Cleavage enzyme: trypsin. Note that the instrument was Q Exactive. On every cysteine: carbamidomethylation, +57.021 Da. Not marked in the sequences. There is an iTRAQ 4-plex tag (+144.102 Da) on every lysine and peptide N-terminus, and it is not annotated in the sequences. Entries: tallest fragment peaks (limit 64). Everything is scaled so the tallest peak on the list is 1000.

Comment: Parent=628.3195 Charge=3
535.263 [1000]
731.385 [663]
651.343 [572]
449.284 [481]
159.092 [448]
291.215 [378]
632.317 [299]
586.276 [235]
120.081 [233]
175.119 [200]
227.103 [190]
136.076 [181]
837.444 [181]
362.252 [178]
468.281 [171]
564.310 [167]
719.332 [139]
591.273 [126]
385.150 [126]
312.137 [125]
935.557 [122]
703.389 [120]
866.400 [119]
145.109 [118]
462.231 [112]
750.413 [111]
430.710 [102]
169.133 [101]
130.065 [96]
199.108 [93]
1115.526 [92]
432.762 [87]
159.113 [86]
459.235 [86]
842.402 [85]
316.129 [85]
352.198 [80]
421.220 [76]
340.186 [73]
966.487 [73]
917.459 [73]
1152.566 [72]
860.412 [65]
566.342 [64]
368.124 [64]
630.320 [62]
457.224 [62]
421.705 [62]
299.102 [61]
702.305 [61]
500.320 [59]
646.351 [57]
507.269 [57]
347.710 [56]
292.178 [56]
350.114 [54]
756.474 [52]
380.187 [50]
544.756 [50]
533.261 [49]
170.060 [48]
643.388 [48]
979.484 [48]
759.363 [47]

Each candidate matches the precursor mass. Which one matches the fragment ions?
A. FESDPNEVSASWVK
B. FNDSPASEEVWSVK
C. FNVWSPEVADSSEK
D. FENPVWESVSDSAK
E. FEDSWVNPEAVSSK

Candidate D.

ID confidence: secure
Fragment annotation:
291.215 y1
362.252 y2
449.284 y3
564.310 y4
651.343 y5
750.413 y6
837.444 y7
966.487 y8
1152.566 y9
292.178 b1
421.220 b2
535.263 b3
632.317 b4
731.385 b5
917.459 b6
1115.526 b8-H2O
507.269 a3
703.389 a5
316.129 internal WE
120.081 imm F
159.092 imm W
145.109 cleaved tag